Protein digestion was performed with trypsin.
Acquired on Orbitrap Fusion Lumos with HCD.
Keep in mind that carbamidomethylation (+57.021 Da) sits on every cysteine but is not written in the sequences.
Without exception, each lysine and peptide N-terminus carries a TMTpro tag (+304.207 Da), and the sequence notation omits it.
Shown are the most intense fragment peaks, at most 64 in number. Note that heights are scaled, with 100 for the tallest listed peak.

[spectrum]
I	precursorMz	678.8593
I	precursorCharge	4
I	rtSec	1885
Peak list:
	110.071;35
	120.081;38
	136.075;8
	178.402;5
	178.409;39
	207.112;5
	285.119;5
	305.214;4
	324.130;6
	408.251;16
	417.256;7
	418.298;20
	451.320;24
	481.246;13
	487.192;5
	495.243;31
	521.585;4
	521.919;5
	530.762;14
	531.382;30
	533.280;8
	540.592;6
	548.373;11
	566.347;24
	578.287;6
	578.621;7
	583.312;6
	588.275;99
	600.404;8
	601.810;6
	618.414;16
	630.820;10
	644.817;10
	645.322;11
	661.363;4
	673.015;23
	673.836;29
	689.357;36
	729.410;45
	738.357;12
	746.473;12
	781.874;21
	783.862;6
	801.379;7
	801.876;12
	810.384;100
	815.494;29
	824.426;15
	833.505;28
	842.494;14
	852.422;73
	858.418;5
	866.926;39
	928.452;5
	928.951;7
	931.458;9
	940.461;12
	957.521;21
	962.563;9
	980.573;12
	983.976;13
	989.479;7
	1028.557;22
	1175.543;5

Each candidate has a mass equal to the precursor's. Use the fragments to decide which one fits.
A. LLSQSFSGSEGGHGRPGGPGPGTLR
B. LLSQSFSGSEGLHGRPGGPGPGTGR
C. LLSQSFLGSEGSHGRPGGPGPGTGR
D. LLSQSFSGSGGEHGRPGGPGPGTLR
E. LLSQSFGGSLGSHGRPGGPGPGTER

C, namely LLSQSFLGSEGSHGRPGGPGPGTGR. Number of matched b and y ions: 10 for A, 14 for B, 19 for C, 10 for D and 10 for E.

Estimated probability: 99%
Annotation:
y12^2+	533.28
y13^2+	601.81
y14^2+	645.32
y15^2+	673.84
y16^2+	738.36
y17^2+	781.87
y17^3+	521.59
y18^2+	810.38
y18^3+	540.59
y19^2+	866.93
y19^3+	578.29
y20^2+	940.46
y21^2+	983.98
b1	418.30
b2	531.38
b3	618.41
b4	746.47
b5	833.51
b6	980.57
y18-H2O^2+	801.38
y18-NH3^2+	801.88
y19-NH3^2+	858.42
y20-H2O^2+	931.46
b3-H2O	600.40
b5-H2O	815.49
b6-H2O	962.56
imm. H	110.07
imm. F	120.08
whole tag	305.21
y17^3+ 13C	521.92
y19^3+ 13C	578.62